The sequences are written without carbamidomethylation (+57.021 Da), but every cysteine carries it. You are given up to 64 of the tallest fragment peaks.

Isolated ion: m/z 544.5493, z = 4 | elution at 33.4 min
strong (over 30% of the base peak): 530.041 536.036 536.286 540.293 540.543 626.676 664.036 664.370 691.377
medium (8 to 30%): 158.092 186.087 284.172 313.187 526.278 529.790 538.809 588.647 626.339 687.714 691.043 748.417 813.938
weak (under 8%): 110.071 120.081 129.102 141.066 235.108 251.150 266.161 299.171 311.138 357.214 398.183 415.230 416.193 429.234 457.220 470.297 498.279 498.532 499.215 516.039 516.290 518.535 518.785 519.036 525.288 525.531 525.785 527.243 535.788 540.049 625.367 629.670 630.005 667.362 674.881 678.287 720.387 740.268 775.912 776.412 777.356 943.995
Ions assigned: 415.230 y4, 625.367 y6 +PL, 313.187 y6++, 538.809 y10++, 674.881 y13++ +SGK, 748.417 y14++ +F, 813.938 y15++ +M, 588.647 y16+++ +H, 626.339 y17+++ +L, 664.036 y18+++ +L, 498.279 y18++++, 687.714 y19+++ +A, 516.039 y19++++, 186.087 b2 +NA, 299.171 b3 +L, 775.912 b14++, 129.102 y1-H2O, 158.092 a2, 540.049 p-H2O++++, 540.293 p-NH3++++, 110.071 immonium H, 120.081 immonium F, 498.532 y18++++ isotope, 516.290 y19++++ isotope, 540.543 p-NH3++++ isotope, 626.676 y17+++ isotope, 664.370 y18+++ isotope, 776.412 b14++ isotope
ID: NALLHMFSGKPPEKPLPNGK
Confidence: 99%
Competing matches: none found
Mods: none
Explained intensity: 58%
Backbone bonds with an ion: 10 of 19
Observed mass: 2174.168 Da
Stretches of unproven order: S8-K10, P11-K14, P15-L16, P17-K20

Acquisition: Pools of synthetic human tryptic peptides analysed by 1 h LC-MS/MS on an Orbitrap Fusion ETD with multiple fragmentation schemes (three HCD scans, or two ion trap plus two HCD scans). Sample conditions: run type: standard. Fragmentation was carried out by HCD. Source: synthetic peptides.